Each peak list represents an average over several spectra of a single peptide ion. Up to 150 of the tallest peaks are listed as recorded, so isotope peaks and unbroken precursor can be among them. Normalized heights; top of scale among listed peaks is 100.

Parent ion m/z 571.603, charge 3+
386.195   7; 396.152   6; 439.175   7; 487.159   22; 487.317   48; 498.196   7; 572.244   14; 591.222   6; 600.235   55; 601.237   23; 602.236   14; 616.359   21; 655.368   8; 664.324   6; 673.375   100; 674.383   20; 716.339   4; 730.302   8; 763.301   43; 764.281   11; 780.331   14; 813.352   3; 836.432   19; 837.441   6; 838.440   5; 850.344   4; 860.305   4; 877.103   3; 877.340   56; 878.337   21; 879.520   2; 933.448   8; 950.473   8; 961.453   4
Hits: {"M[+15.9949]SHDIYNYGEGLIGK": 0.99}
Elemental formula: C75H113N19O25S
Calculated monoisotopic mass: 1711.7876 Da
Intensity explained: 87%
Bonds covered: 7 of 14
Assigned peaks: 439.175: b7^2, 487.159: b4, 487.317: y5, 498.196: int(YNYG), 572.244: a5, 600.235: b5, 601.237: b5 iso1, 602.236: b5 iso2, 616.359: y6, 655.368: y7-H2O, 673.375: y7, 674.383: y7 iso1, 763.301: b6, 813.352: b7-CH4SO, 836.432: y8, 837.441: y8 iso1, 838.440: y8 iso2, 860.305: b7-NH3, 877.340: b7, 878.337: b7 iso1, 933.448: y9-NH3, 950.473: y9

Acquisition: The origin of the sample is Zea mays. The technique used to fragment the peptides was CID.